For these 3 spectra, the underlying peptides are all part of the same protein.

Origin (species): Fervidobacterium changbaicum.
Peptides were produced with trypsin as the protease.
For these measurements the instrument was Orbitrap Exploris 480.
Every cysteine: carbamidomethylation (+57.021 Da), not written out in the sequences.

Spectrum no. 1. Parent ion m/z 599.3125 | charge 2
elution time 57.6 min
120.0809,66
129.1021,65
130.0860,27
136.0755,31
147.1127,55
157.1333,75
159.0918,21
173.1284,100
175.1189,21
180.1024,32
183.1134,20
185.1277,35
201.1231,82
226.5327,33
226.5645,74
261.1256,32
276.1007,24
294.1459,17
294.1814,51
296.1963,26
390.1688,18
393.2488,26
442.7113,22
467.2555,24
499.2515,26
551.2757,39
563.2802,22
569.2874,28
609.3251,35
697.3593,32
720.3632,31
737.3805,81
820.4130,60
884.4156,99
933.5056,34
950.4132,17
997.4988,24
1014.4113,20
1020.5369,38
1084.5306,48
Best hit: LSLM[Oxidation]QSEVFK (firm, 99%)
Identified fragments:
120.0809,immonium F
129.1021,y1-H2O
130.0860,y1-NH3
147.1127,y1
173.1284,a2
183.1134,b2-H2O
201.1231,b2
261.1256,internal LM[Oxidation]
276.1007,internal M[Oxidation]Q
294.1814,y2
296.1963,b3-H2O
393.2488,y3
442.7113,y7++
467.2555,y8-CH4SO++
499.2515,y8++
609.3251,y5
737.3805,y6
820.4130,y7-CH4SO
884.4156,y7
933.5056,y8-CH4SO
997.4988,y8
1020.5369,y9-CH4SO
1084.5306,y9

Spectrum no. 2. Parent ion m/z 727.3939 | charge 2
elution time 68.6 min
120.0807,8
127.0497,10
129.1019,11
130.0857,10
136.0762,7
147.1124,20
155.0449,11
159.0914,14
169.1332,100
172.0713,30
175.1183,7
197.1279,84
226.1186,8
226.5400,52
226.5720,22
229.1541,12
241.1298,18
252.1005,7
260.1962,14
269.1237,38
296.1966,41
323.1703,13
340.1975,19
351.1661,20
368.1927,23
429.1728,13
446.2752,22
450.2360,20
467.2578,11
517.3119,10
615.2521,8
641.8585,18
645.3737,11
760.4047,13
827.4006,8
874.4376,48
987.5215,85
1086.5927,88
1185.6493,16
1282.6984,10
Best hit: GNPVVINDQAWIK (firm, 99%)
Identified fragments:
129.1019,y1-H2O
130.0857,y1-NH3
147.1124,y1
155.0449,b2-NH3
159.0914,immonium W
169.1332,internal PV-CO
172.0713,b2
197.1279,internal PV
241.1298,a3
252.1005,b3-NH3
260.1962,y2
269.1237,b3
296.1966,internal PVV
340.1975,a4
351.1661,b4-NH3
368.1927,b4
429.1728,internal NDQA
446.2752,y3
450.2360,b5-NH3
467.2578,b5
517.3119,y4
641.8585,y11++
645.3737,y5
760.4047,y6
874.4376,y7
987.5215,y8
1086.5927,y9
1185.6493,y10
1282.6984,y11

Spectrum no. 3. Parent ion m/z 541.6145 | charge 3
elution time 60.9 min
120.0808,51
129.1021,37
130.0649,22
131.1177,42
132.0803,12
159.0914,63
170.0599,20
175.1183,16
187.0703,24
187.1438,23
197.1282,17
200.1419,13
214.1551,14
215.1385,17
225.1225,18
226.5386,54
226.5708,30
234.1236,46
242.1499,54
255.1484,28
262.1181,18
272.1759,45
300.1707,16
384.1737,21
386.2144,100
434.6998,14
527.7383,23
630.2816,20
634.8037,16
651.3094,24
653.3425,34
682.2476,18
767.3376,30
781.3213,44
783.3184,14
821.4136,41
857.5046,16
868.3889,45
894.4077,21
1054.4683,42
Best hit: IQITIWTHEDPNR (firm, 99%)
Identified fragments:
159.0914,immonium W
175.1183,y1
214.1551,a2
225.1225,b2-NH3
242.1499,b2
384.1737,y6++
386.2144,y3
434.6998,y7++
527.7383,y8++
630.2816,y5
634.8037,y10++
767.3376,y6
868.3889,y7
1054.4683,y8

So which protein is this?
ABC transporter substrate-binding protein (CBS1_05560, A0ABX5QRY7).

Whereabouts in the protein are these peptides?
IQITIWTHEDPNR (22-34), GNPVVINDQAWIK (215-227), LSLMQSEVFK (350-359).

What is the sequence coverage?
In residues: 36 of 421, or 9%.